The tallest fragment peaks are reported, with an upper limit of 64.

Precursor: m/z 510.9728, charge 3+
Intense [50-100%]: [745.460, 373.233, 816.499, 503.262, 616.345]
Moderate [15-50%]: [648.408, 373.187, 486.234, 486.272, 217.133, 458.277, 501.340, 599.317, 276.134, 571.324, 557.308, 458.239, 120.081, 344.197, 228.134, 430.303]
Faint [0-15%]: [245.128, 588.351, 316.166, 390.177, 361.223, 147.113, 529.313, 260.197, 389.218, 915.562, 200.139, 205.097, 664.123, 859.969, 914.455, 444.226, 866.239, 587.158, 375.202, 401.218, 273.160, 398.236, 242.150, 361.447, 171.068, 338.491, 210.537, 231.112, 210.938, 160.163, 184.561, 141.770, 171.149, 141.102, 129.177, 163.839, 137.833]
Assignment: FGAINLVAPFAGIIK (99%)
Modified residues: none
Elemental formula: C75H119N17O17
Monoisotopic mass: 1529.8970 Da
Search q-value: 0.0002
Species: Candidatus Thiodictyon
Observed mass: 1529.897 Da
Order not fixed by the main ion series: F1-G2, G12-I13
Matched peaks: y1 = 147.113; y2 = 260.197; y4 = 430.303; y5 = 501.340; y6 = 648.408; y7 = 745.460; y7 2+ = 373.233; y8 = 816.499; y9 = 915.562; b2 = 205.097; b3 = 276.134; b4 = 389.218; b5 = 503.262; b6 = 616.345; b5-NH3 = 486.234; b6-NH3 = 599.317; a4 = 361.223; a6 = 588.351; internal IN-CO = 200.139; internal PF-CO = 217.133; internal IN = 228.134; internal GAI = 242.150; internal PF = 245.128; internal APF = 316.166; internal PFAG = 373.187; internal PFAGI = 486.272; F immonium = 120.081

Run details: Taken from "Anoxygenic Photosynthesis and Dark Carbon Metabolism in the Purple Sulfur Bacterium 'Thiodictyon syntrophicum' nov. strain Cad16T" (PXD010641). Material from Candidatus Thiodictyon syntrophicum str. Cad16 was analysed. Conditions of this sample: strain: Cad16T; genome: GCA_002813775.1; material: cells from in situ dialysis bag culture; medium: autotrophic Pfennig's medium II; setting: Lake Cadagno chemocline, in situ. The peptides come from proteins digested with trypsin. These are HCD spectra acquired on Q Exactive.